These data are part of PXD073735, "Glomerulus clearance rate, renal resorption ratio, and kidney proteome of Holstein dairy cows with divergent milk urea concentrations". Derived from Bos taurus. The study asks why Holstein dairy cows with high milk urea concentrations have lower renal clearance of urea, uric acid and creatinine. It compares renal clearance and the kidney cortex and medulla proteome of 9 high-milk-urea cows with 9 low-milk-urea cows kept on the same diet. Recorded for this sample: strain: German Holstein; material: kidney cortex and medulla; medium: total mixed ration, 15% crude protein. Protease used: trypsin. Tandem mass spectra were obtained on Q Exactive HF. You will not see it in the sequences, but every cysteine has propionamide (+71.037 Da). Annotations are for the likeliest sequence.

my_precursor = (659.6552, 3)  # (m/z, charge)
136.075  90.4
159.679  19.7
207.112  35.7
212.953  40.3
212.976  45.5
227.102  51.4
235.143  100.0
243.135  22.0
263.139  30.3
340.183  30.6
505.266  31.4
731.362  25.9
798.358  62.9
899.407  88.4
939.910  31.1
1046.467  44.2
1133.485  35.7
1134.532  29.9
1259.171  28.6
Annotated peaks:
136.075: imm Y
227.102: EP internal
235.143: a2
243.135: LE internal
263.139: b2
340.183: LEP internal
505.266: b4
731.362: b6
798.358: y7
899.407: y8
1046.467: y9
Match: YVLEPEISFTSDNSFTK 0.90
Calculated mass: 1975.9415 Da
Matched intensity: 68%
Cleavages seen: 6 of 16
From protein: UDP-glucose ceramide glucosyltransferase-like 1 (UGGT1, A0AAA9TE87)
Location: 1049-1065
Protein's organism: Bos taurus
Observed mass: 1975.944 Da